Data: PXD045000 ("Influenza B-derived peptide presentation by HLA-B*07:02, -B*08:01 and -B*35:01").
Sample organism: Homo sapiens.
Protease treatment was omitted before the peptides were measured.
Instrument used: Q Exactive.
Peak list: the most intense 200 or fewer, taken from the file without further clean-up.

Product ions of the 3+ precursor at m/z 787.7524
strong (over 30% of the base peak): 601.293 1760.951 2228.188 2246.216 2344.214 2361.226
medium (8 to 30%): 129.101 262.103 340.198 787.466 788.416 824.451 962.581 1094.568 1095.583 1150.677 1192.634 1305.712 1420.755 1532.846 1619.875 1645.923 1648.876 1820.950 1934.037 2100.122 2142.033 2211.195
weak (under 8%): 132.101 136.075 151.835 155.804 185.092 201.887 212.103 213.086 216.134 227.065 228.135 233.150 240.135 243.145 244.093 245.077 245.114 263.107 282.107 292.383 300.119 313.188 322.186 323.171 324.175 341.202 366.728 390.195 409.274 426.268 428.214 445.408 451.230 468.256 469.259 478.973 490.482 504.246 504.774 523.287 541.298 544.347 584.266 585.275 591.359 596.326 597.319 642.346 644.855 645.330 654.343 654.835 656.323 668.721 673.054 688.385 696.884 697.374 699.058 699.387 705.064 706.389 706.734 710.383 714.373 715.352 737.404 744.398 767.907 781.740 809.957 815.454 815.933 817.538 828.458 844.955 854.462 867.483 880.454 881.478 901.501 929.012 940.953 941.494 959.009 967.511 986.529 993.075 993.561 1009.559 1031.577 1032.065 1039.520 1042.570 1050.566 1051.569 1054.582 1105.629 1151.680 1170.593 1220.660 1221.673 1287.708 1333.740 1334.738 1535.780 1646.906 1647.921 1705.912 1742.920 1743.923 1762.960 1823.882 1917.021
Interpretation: DPSKLDSGKELHINLIPNKQD
How sure: 0.99
Modifications: none
Bonds covered: 17 of 20
Measured neutral mass: 2360.235 Da
Order not shown by the fragments: G8-L11
Fragment ions:
a2+ 185.092
int PN 212.103
b2+ 213.086
int SK 216.134
int IN 228.135
int NK 243.145
y2-H2O+ 244.093
y2-NH3+ 245.077
y2+ 262.103
y2+ isotope 263.107
b3-H2O+ 282.107
b3+ 300.119
int PSK 313.188
int PNK 340.198
int PNK isotope 341.202
y3+ 390.195
int PSKL 426.268
b4+ 428.214
int PNKQ 468.256
int PNKQ isotope 469.259
y4+ 504.246
b5-H2O+ 523.287
b5+ 541.298
y5-NH3+ 584.266
y5-NH3+ isotope 585.275
y10++ 596.326
y5+ 601.293
b12-H2O++ 645.330
b12++ 654.343
b6+ 656.323
y6+ 714.373
b14++ 767.907
parent-H2O+++ 781.740
y14++ 809.957
b15-NH3++ 815.933
b15++ 824.451
y15-NH3++ 844.955
y8+ 941.494
y17-NH3++ 959.009
y17++ 967.511
b18++ 986.529
y18++ 1031.577
b10-H2O+ 1039.520
b19++ 1050.566
y9+ 1054.582
b11+ 1170.593
y11-NH3+ 1287.708
b13+ 1420.755
y15+ 1705.912
b16-H2O+ 1742.920
b16-NH3+ 1743.923
b16+ 1760.951
y16+ 1820.950
y17-NH3+ 1917.021
y17+ 1934.037
b19+ 2100.122
b20-NH3+ 2211.195
b20+ 2228.188
y20+ 2246.216
parent+ 2361.226